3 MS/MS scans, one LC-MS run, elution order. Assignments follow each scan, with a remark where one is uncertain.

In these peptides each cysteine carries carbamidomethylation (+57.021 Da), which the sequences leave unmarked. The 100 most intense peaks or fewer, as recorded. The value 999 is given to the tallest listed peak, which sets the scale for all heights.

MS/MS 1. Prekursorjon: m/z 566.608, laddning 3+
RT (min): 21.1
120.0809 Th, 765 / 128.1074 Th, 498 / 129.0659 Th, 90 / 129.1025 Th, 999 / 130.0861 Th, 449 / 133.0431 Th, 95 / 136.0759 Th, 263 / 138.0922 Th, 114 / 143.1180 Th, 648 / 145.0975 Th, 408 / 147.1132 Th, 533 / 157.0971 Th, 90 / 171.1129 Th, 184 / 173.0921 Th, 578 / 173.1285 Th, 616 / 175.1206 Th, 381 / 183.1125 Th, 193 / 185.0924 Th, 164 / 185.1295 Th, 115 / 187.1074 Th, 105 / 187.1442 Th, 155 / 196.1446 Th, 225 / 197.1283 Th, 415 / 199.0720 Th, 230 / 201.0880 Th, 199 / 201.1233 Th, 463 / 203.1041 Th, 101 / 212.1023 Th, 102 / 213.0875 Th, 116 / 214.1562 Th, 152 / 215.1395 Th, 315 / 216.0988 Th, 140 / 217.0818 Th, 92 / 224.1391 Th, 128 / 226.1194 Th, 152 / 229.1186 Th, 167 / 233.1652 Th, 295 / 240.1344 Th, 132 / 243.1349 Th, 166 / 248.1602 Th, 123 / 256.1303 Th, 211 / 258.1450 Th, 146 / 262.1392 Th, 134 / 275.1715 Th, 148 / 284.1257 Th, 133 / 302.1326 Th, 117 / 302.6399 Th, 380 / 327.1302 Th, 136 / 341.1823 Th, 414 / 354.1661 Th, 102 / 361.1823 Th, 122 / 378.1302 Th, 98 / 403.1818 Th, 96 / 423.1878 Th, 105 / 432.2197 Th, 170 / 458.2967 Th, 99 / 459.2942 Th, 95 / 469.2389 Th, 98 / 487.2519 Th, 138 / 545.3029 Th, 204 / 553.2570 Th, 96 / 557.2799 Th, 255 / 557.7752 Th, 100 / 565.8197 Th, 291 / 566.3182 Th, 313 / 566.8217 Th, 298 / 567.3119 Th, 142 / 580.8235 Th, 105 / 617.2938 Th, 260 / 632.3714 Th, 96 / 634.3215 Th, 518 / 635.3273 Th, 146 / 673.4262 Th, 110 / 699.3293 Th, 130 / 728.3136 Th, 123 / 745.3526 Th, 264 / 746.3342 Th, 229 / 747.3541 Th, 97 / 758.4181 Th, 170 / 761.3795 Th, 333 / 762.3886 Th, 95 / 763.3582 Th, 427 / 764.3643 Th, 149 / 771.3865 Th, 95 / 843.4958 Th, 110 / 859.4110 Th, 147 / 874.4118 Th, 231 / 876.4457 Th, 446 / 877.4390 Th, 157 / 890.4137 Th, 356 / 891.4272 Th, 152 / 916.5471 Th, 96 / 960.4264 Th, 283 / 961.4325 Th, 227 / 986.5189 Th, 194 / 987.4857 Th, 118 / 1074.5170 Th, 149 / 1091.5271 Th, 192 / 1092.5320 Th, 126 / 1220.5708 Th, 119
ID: no peptide assigned
Observed mass: 1696.802 Da
Several fragments fit a peptide of similar m/z: QLESELAGER [z=2] - y1 175.1206, y3 361.1823, y4 432.2197, y5 545.3029, y7 761.3795, b7 771.3865

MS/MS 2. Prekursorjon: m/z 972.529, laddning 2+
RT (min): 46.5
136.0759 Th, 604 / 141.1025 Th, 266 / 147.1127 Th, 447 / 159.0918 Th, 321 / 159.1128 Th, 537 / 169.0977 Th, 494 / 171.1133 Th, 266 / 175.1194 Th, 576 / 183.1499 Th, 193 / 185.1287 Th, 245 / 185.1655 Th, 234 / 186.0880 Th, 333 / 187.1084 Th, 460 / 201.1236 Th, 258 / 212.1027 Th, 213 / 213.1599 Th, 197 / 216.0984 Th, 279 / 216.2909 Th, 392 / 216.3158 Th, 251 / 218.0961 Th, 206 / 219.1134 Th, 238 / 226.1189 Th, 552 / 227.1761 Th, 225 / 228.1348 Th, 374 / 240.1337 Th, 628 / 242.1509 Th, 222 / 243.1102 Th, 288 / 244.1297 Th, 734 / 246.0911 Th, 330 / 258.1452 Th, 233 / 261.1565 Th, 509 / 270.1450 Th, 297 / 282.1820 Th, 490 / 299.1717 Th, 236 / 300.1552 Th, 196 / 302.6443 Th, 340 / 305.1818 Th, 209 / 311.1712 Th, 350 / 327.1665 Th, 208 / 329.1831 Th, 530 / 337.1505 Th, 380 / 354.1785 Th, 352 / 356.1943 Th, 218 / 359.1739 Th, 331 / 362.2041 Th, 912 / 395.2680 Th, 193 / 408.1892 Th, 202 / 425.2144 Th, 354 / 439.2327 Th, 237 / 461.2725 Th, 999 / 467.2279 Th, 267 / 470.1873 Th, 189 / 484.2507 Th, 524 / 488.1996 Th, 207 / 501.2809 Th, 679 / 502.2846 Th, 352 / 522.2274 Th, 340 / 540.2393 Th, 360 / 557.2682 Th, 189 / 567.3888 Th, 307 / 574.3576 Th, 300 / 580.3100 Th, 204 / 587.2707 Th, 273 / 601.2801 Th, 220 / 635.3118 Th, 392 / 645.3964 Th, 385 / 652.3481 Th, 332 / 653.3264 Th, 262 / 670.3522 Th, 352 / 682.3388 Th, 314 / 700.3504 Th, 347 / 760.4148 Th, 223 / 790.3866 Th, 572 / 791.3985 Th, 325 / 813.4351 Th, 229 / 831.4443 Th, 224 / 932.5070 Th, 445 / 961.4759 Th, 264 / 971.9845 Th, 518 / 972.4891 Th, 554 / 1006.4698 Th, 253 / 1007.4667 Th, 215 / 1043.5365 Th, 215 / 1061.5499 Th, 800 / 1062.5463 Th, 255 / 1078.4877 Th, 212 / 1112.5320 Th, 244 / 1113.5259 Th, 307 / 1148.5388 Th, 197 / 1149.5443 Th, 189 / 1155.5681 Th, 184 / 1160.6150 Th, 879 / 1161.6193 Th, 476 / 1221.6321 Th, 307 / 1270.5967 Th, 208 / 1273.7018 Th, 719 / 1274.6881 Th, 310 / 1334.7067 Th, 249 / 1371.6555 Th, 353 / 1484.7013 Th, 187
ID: no reliable match
Observed mass: 1943.043 Da

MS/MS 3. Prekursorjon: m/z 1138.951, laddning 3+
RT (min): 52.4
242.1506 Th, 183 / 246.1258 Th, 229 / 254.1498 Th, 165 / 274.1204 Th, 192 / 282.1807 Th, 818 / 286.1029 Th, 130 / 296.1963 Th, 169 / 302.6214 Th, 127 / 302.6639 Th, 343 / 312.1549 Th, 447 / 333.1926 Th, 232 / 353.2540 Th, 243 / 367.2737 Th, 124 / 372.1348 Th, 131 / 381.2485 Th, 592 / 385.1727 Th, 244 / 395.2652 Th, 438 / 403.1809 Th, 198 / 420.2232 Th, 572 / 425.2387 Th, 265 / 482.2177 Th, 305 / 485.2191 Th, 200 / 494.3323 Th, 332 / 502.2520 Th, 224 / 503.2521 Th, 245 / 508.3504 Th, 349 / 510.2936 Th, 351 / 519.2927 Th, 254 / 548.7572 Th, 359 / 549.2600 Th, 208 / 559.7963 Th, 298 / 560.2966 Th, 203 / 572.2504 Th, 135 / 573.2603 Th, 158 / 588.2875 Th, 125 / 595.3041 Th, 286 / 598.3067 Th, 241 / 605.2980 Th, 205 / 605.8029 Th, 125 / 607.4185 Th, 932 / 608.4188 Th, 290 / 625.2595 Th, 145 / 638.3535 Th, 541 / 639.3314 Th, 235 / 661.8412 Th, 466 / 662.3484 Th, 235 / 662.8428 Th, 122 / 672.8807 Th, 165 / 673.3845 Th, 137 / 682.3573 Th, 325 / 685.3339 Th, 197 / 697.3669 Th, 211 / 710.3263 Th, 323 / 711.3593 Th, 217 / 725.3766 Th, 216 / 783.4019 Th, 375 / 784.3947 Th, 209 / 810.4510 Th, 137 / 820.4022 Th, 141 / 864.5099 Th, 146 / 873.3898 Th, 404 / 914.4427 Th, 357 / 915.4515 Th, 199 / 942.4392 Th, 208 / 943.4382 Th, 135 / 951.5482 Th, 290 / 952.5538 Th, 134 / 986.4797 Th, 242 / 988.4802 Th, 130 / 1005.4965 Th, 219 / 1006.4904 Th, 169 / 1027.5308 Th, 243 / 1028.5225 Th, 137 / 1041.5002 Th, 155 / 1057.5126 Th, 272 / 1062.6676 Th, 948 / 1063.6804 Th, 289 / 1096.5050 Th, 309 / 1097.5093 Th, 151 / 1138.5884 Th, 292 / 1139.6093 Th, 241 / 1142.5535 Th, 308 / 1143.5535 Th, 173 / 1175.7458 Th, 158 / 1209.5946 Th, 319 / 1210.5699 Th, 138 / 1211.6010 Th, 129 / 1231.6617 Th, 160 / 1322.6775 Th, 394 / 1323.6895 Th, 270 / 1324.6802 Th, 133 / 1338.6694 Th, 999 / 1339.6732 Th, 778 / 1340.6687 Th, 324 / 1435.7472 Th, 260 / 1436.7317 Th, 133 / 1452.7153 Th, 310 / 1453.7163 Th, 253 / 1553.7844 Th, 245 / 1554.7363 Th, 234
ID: not identified
Observed mass: 3413.831 Da

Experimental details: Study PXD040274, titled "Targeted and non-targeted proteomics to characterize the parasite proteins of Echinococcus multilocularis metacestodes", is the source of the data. Organism(s): Echinococcus multilocularis. Sample conditions: material: metacestode vesicle tissue; method: nanoLC C18, Q Exactive, data-dependent label-free. Digestion: trypsin. These are HCD spectra.